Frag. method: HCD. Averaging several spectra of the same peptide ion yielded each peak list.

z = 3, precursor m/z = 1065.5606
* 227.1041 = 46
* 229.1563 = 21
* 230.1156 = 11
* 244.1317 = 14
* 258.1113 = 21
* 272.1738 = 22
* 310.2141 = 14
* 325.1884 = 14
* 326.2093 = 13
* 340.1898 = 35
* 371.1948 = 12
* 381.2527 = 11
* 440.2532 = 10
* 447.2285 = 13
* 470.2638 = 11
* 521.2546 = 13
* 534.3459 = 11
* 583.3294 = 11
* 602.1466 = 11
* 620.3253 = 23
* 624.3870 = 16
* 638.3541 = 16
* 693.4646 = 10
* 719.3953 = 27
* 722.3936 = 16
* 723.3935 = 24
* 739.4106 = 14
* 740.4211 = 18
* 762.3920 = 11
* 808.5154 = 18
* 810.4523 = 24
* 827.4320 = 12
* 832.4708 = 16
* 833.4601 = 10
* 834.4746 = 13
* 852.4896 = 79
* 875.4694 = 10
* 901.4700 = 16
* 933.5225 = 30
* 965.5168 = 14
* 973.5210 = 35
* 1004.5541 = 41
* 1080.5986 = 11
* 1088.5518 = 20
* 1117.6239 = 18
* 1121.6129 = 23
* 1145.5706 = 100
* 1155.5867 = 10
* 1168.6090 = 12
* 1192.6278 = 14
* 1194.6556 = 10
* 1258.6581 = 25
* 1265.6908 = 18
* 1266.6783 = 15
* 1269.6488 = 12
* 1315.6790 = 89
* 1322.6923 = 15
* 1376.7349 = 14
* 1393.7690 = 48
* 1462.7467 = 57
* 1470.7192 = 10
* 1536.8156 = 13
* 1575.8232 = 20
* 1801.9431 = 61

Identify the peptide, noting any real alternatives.
KWPLVAITNGNAQPELFGLGDYFEFVLR
Confidence in the match: firm, 99%
Not ruled out: none found

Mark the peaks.
227.1041 = internal PE | 310.2141 = internal PLV | 340.1898 = internal PEL | 381.2527 = internal PLVA | 447.2285 = internal ELFG | 534.3459 = y4 | 624.3870 = b5 | 808.5154 = b7 | 810.4523 = y6 | 901.4700 = y15(2+) | 965.5168 = y16(2+) | 973.5210 = y7 | 1088.5518 = y8 | 1145.5706 = y9 | 1194.6556 = b11 | 1258.6581 = y10 | 1265.6908 = b12 | 1266.6783 = b23(2+) | 1315.6790 = y11 | 1322.6923 = b24-NH3(2+) | 1376.7349 = b13-NH3 | 1393.7690 = b13 | 1462.7467 = y12 | 1575.8232 = y13 | 1801.9431 = y15

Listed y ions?
y4, y6, y7, y8, y9, y10, y11, y12, y13, y15 and y16.

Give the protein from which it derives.
5-amino-6-(5-phospho-D-ribitylamino)uracil phosphatase YigB (yigB, P0ADP0), residues 128 to 155.